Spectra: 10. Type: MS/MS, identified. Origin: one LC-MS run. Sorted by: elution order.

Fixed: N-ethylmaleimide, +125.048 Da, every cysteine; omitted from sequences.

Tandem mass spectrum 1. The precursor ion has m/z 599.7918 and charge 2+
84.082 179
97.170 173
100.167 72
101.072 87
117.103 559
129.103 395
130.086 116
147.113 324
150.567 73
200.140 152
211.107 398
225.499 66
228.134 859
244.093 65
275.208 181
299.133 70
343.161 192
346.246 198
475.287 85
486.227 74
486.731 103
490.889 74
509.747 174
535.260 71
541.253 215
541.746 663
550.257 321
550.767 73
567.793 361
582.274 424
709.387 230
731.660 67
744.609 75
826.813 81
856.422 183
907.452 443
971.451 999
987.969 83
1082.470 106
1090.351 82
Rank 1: VQDM[+15.9949]SFEAKK
Confidence: almost certain
Other candidates: none
Calculated mass: 1197.5700 Da
From protein: Nopp140, isoform B (Nopp140, Q7KTV5)
Protein's organism: Drosophila melanogaster
Observed mass: 1197.569 Da
Identified fragments: 84.082 immonium K-NH3, 101.072 immonium Q, 129.103 y1-H2O, 130.086 y1-NH3, 147.113 y1, 200.140 a2, 211.107 b2-NH3, 228.134 b2, 244.093 internal QD, 275.208 y2, 343.161 b3, 346.246 y3, 475.287 y4, 486.227 y8++, 541.253 y9-H2O++, 541.746 y9-NH3++, 550.257 y9++, 567.793 parent-CH4SO++, 709.387 y6, 856.422 y7, 907.452 y8-CH4SO, 971.451 y8

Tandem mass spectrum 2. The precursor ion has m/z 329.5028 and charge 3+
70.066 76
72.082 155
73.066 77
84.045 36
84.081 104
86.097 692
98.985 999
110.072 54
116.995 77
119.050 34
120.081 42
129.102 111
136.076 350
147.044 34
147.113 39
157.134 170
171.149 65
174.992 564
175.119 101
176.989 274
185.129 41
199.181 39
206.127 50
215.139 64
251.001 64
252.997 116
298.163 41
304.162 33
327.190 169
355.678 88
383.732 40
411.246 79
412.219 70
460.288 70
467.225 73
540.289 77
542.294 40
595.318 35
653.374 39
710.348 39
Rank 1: YLDKYER
Confidence: almost certain
Other candidates: none
Calculated mass: 985.4869 Da
Observed mass: 985.487 Da
Identified fragments: 84.045 immonium E-H2O, 84.081 immonium K-NH3, 86.097 immonium L/I, 136.076 immonium Y, 175.119 y1, 298.163 y4++, 304.162 y2, 355.678 y5++, 412.219 y6++, 467.225 y3, 595.318 y4, 710.348 y5

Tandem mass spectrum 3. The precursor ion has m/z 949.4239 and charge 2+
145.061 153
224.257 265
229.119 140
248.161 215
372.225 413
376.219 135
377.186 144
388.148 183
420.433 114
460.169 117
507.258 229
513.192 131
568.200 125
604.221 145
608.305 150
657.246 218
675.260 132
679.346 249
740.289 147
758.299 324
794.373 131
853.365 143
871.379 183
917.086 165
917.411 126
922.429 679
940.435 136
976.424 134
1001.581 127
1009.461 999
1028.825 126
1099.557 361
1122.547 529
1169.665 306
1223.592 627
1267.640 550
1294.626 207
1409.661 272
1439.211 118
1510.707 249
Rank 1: SGAGDTDATLSGADATMQTK
Confidence: almost certain
Other candidates: none
Calculated mass: 1896.8371 Da
From protein: DNA polymerase alpha catalytic subunit (PolA1, P26019)
Protein's organism: Drosophila melanogaster
Observed mass: 1896.833 Da
Identified fragments: 145.061 b2, 248.161 y2, 376.219 y3, 388.148 b5, 507.258 y4, 604.221 b7, 608.305 y5, 657.246 b8-H2O, 675.260 b8, 679.346 y6, 758.299 b9-H2O, 794.373 y7, 871.379 b10-H2O, 922.429 y9, 976.424 b11, 1009.461 y10, 1122.547 y11, 1223.592 y12, 1294.626 y13, 1409.661 y14, 1510.707 y15

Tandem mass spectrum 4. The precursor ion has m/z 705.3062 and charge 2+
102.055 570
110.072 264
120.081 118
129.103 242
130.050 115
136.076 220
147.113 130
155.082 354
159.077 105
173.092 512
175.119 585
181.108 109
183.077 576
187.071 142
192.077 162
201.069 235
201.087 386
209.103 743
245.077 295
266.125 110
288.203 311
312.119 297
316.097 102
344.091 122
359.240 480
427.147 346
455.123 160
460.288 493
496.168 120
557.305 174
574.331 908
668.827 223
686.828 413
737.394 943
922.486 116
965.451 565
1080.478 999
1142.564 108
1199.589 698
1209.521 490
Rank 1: EAEDCYNTALR
Confidence: almost certain
Other candidates: none
Calculated mass: 1408.5929 Da
From protein: UDP-N-acetylglucosamine--peptide N-acetylglucosaminyltransferase 110 kDa subunit (sxc, Q7KJA9)
Protein's organism: Drosophila melanogaster
Observed mass: 1408.598 Da
Identified fragments: 102.055 a1, 136.076 immonium Y, 173.092 a2, 175.119 y1, 183.077 b2-H2O, 201.087 b2, 245.077 internal ED, 288.203 y2, 312.119 b3-H2O, 316.097 internal DC-CO, 344.091 internal DC, 359.240 y3, 427.147 b4-H2O, 460.288 y4, 557.305 y5-NH3, 574.331 y5, 737.394 y6, 965.451 y7, 1080.478 y8, 1209.521 y9

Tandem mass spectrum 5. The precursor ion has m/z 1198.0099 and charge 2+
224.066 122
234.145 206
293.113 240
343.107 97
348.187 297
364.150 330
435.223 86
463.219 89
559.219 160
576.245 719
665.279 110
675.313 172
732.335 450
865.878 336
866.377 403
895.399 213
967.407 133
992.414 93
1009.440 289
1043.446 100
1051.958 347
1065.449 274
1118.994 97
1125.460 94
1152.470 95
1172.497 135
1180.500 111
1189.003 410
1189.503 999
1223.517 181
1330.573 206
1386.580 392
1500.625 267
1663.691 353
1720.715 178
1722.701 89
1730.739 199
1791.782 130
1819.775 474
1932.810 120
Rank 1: YEAVSDERDSAYNYGVCNSK
Confidence: almost certain
Other candidates: none
Calculated mass: 2394.0070 Da
Observed mass: 2394.005 Da
Identified fragments: 234.145 y2, 293.113 b2, 343.107 internal CN, 348.187 y3, 364.150 b3, 435.223 a4, 463.219 b4, 559.219 y4-NH3, 576.245 y4, 665.279 b6, 675.313 y5, 732.335 y6, 865.878 y14++, 866.377 y14++ 13C, 895.399 y7, 992.414 y8-NH3, 1009.440 y8, 1043.446 y18-NH3++, 1051.958 y18++, 1065.449 b9, 1172.497 y9, 1189.003 parent-H2O++, 1189.503 parent-NH3++, 1223.517 b11, 1330.573 y11, 1386.580 b12, 1500.625 b13, 1663.691 b14, 1720.715 b15, 1730.739 y14, 1791.782 a16, 1819.775 b16, 1932.810 y16

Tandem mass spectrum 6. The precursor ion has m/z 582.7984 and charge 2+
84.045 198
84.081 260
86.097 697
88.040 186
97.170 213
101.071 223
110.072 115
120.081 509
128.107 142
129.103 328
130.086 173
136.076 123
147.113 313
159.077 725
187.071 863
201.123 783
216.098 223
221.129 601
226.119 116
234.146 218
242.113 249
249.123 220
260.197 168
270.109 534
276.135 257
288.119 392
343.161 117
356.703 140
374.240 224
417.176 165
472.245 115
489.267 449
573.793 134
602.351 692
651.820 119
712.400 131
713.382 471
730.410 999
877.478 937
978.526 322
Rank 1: DATFQLDNLK
Confidence: almost certain
Other candidates: none
Calculated mass: 1163.5823 Da
From protein: Leucine-rich PPR motif-containing protein, mitochondrial (bsf, Q9VJ86)
Protein's organism: Drosophila melanogaster
Observed mass: 1163.582 Da
Identified fragments: 84.045 immonium Q-NH3, 84.081 immonium K-NH3, 86.097 immonium L/I, 88.040 a1, 101.071 immonium Q, 120.081 immonium F, 129.103 y1-H2O, 130.086 y1-NH3, 147.113 y1, 159.077 a2, 187.071 b2, 221.129 internal TF-CO, 249.123 internal TF, 260.197 y2, 270.109 b3-H2O, 276.135 internal FQ, 288.119 b3, 343.161 internal LDN, 356.703 y6-H2O++, 374.240 y3, 417.176 b4-H2O, 472.245 y4-NH3, 489.267 y4, 573.793 parent-H2O++, 602.351 y5, 712.400 y6-H2O, 713.382 y6-NH3, 730.410 y6, 877.478 y7, 978.526 y8

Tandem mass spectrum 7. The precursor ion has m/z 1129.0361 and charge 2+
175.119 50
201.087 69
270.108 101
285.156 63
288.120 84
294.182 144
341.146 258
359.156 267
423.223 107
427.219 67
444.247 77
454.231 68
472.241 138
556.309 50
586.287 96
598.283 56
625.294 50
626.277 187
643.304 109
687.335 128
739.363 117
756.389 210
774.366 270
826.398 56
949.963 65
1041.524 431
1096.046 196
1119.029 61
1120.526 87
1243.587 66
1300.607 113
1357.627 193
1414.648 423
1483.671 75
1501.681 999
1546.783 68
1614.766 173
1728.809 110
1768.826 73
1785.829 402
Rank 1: AESAIGNISGGGDSPGLSTYEFK
Confidence: almost certain
Other candidates: none
Calculated mass: 2256.0546 Da
From protein: Dynactin subunit 1 (DCTN1-p150, P13496)
Protein's organism: Drosophila melanogaster
Observed mass: 2256.058 Da
Identified fragments: 201.087 b2, 270.108 b3-H2O, 285.156 internal IGN, 288.120 b3, 294.182 y2, 341.146 b4-H2O, 359.156 b4, 423.223 y3, 444.247 a5, 454.231 b5-H2O, 472.241 b5, 586.287 y4, 625.294 b7-H2O, 626.277 b7-NH3, 643.304 b7, 687.335 y5, 739.363 b8-NH3, 756.389 b8, 774.366 y6, 826.398 b9-NH3, 949.963 y19++, 1041.524 y9, 1120.526 parent-NH3++, 1243.587 y11, 1300.607 y12, 1357.627 y13, 1414.648 y14, 1483.671 y15-H2O, 1501.681 y15, 1614.766 y16, 1728.809 y17, 1785.829 y18

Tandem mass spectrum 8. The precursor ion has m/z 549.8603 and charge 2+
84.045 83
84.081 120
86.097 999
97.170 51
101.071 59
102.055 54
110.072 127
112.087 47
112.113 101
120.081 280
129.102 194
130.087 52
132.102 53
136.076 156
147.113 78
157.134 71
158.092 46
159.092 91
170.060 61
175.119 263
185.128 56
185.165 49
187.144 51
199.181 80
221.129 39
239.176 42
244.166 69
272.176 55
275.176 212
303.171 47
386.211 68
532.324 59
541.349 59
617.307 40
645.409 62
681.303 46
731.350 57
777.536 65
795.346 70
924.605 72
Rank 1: LALRLPIFR
Confidence: almost certain
Other candidates: none
Calculated mass: 1097.7073 Da
From protein: Dynein heavy chain, cytoplasmic (Dhc64C, P37276)
Protein's organism: Drosophila melanogaster
Observed mass: 1097.706 Da
Identified fragments: 86.097 immonium L/I, 112.087 immonium R-NH3, 120.081 immonium F, 157.134 a2, 158.092 y1-NH3, 175.119 y1, 185.128 b2, 532.324 y4, 541.349 parent-NH3++, 645.409 y5, 777.536 b7, 924.605 b8

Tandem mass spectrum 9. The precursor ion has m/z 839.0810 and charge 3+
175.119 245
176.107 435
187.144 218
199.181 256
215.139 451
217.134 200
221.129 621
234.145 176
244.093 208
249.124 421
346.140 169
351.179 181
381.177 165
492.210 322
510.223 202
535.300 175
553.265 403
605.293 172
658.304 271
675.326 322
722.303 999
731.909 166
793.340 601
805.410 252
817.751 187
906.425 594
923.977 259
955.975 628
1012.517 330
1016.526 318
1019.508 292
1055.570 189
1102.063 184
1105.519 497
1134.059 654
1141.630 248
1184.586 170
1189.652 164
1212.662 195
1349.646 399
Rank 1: FTDQIDEYIKDKLLAPDM[+15.9949]ESK
Confidence: almost certain
Other candidates: none
Calculated mass: 2514.2200 Da
From protein: SD10334p (unc-45, Q960B1)
Protein's organism: Drosophila melanogaster
Observed mass: 2514.221 Da
Identified fragments: 221.129 a2, 234.145 y2, 244.093 internal DQ, 249.124 b2, 346.140 b3-H2O, 492.210 b4, 510.223 y4, 605.293 b5, 658.304 y6-CH4SO, 722.303 y6, 793.340 y7, 805.410 b13++, 817.751 parent-CH4SO+++, 906.425 y8, 923.977 y16-CH4SO++, 955.975 y16++, 1012.517 y17++, 1019.508 y9, 1102.063 y19-CH4SO++, 1134.059 y19++, 1184.586 y20++

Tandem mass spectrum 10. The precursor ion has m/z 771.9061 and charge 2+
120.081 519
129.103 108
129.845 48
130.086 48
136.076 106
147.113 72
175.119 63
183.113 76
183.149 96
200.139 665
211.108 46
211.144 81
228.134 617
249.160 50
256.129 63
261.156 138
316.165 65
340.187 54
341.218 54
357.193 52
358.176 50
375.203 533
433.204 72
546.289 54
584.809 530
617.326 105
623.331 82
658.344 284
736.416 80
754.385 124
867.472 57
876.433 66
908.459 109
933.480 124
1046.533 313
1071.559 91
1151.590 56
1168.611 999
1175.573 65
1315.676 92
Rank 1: NLFPGFLHALGDNK
Confidence: almost certain
Other candidates: none
Calculated mass: 1541.7991 Da
Observed mass: 1541.798 Da
Identified fragments: 120.081 immonium F, 129.103 y1-H2O, 130.086 y1-NH3, 147.113 y1, 200.139 a2, 211.108 b2-NH3, 228.134 b2, 261.156 y2, 357.193 b3-H2O, 358.176 b3-NH3, 375.203 b3, 433.204 y4, 546.289 y5, 584.809 y11++, 617.326 y6, 623.331 internal PGFLHA, 658.344 y12++, 754.385 y7, 867.472 y8, 1071.559 y10, 1151.590 y11-NH3, 1168.611 y11, 1315.676 y12

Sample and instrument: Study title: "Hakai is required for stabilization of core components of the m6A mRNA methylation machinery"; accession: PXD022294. Origin (species): Drosophila melanogaster. Digested with trypsin. Mass spectrometer Q Exactive Plus, fragmentation HCD.